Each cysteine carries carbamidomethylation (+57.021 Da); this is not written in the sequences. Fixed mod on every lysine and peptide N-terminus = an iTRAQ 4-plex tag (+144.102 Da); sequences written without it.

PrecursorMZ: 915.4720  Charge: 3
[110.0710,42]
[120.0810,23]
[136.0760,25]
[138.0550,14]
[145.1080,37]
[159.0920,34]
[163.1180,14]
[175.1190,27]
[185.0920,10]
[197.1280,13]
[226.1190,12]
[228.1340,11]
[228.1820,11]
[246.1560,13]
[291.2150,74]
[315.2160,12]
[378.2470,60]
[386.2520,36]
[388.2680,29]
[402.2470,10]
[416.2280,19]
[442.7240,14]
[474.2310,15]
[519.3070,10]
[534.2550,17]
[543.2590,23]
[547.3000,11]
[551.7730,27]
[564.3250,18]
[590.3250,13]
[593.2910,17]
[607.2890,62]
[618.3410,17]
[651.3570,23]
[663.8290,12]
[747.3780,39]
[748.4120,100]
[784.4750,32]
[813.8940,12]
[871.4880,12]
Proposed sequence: TGPFAEHSNQLWNISAVPSWSK, firm, 99%
Chemical formula: C120[13C]6H186N32[15N]2O35
Calculated monoisotopic mass: 2743.3962 Da
Share of listed intensity explained: 68%
Cleavages seen: 14 of 21
Source protein: Serine/threonine-protein phosphatase 2A activator (Ptpa, P58389)
Position in protein: 265-286
Species: Mus musculus
Fragment annotation:
748.4120 → y5
291.2150 → y1
607.2890 → b10++
378.2470 → y2
110.0710 → imm(H)
747.3780 → b6
145.1080 → intact tag
159.0920 → imm(W)
120.0810 → imm(F)
651.3570 → y4
543.2590 → b9++
564.3250 → y3
618.3410 → b5
534.2550 → b9-H2O++
442.7240 → b7++
246.1560 → b1
197.1280 → int(VP)
813.8940 → b13++
663.8290 → b11++
547.3000 → b4
228.1340 → int(NI)
519.3070 → a4
185.0920 → int(PS)

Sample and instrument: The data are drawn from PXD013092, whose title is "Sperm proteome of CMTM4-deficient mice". The sample is from Mus musculus. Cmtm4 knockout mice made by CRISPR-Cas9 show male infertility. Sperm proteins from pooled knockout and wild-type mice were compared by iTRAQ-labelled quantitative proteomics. Experimental condition: material: sperm; itraq mix: Cmtm4 knockout and wild type. Proteins were subjected to digestion with trypsin. The instrument was Q Exactive.